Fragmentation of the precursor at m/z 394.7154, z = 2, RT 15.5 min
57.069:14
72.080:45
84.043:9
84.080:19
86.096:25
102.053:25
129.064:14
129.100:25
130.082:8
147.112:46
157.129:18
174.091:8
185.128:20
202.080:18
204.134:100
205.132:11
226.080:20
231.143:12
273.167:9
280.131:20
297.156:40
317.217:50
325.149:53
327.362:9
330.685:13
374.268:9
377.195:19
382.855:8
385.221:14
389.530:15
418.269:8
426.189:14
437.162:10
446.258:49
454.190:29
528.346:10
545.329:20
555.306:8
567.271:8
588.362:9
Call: ENVEIGK
Probability: 0.90
PTMs: none; Molecular formula: C33H57N9O13; Protein match: Pectinesterase (L484_012896, W9S4J9); Location: 281-287; Residues the ladder does not order: E1-N2
Fragment matches: immonium V at 72.08 | immonium E-H2O at 84.04 | immonium K-NH3 at 84.08 | immonium L/I at 86.10 | a1 at 102.05 | y1-H2O at 129.10 | y1 at 147.11 | y2 at 204.13 | b2-H2O at 226.08 | y5^2+ at 273.17 | y3 at 317.22 | b3-H2O at 325.15 | y4 at 446.26 | b4-H2O at 454.19 | y5 at 545.33 | b5-H2O at 567.27

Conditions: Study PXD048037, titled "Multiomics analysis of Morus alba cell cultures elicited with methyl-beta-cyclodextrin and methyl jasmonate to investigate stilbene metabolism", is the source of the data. Taxon: Morus alba. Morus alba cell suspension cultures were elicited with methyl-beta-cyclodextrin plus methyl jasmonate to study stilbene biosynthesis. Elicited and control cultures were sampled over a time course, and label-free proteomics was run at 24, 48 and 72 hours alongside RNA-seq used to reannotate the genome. The protease used was trypsin. Instrument: 6550 iFunnel Q-TOF LC/MS (fragmentation by CID).